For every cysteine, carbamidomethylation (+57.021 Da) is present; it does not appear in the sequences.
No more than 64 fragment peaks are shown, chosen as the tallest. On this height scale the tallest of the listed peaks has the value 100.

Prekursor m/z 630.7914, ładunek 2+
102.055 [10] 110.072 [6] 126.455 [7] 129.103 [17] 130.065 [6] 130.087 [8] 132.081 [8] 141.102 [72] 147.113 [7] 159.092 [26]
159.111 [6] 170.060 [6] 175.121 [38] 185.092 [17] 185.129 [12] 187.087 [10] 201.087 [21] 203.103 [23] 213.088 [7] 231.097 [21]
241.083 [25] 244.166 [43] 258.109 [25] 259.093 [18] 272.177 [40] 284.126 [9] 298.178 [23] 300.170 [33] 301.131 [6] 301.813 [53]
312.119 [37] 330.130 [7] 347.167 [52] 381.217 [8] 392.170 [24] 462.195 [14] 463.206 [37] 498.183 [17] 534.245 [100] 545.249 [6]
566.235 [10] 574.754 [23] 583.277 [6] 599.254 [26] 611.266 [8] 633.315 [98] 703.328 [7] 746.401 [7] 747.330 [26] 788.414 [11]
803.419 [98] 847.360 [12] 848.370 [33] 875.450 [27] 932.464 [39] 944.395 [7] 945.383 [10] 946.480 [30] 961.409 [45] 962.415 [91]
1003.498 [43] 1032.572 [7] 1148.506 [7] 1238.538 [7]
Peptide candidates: {"LWNTFHDGDR": "99%"}
Formula: C56H77N17O17
Calculated monoisotopic mass: 1259.5683 Da
Precursor error: -0.1 ppm
Explained intensity: 18%
Cleavages seen: 5 of 9
Source protein: NADP-dependent oxidoreductase domain-containing protein (SMACR_04649, A0A8S8ZGR5)
Position in protein: 190-199
Stretches of unproven order: L1-W2, N3-F5, G8-D9
Identified fragments: {"175.121": "y1 +R", "347.167": "y3 +GD", "462.195": "y4 +D", "599.254": "y5 +H", "961.409": "y8 +NTF", "300.170": "b2 +LW", "944.395": "y8-NH3", "272.177": "a2", "110.072": "H immonium", "159.092": "W immonium"}
Apparently also in the isolation window: EEAEGLVAAGCR [z=2] - b2 259.093, b3 330.130, y3 392.170, y4 463.206, y5 534.245, y6 633.315, y7 746.401, y8 803.419, y9 932.464, y10 1003.498

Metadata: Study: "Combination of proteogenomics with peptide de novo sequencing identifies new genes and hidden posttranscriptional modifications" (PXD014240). Species: Sordaria macrospora. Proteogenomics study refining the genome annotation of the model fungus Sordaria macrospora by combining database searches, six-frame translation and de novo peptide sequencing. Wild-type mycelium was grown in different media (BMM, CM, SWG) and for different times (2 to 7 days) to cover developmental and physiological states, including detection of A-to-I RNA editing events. Sample details: strain: R19027 (wild type); genotype: wild type; genome: PRJNA391581; material: mycelium; time: 7 days; medium: BMM liquid medium; method: trypsin digestion, pH 8. Digest: trypsin.